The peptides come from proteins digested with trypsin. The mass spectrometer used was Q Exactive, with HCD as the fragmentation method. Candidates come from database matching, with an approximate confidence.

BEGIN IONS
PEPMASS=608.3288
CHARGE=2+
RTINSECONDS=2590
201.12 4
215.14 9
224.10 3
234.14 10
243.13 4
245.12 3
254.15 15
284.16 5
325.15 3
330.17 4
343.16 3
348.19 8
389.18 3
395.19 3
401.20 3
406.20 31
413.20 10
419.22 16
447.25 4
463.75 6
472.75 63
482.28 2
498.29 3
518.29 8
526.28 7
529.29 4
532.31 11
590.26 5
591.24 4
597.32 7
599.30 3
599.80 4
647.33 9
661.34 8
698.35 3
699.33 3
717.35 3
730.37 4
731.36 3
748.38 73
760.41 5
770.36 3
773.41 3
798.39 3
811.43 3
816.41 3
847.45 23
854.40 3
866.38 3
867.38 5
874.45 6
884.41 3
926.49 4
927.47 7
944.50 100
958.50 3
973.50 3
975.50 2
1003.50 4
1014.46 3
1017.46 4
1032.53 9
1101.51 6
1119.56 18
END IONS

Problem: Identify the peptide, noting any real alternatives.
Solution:
1) ASIPVSEIANSK, probability 0.99

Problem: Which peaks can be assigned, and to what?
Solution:
internal SI	201.12
internal EI-CO	215.14
y2	234.14
internal EI	243.13
b3-H2O	254.15
internal PVS	284.16
internal SEI	330.17
y3	348.19
internal SEIA	401.20
internal PVSE	413.20
y4	419.22
y9-H2O²⁺	463.75
y9²⁺	472.75
internal PVSEI	526.28
y10²⁺	529.29
y5	532.31
internal PVSEIA	597.32
y6	661.34
y7-H2O	730.37
y7-NH3	731.36
y7	748.38
y8	847.45
y9-H2O	926.49
y9-NH3	927.47
y9	944.50

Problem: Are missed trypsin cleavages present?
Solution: None were missed.

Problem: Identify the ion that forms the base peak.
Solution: m/z 944.50 is y9: the last 9 residues (PVSEIANSK), charge 1+.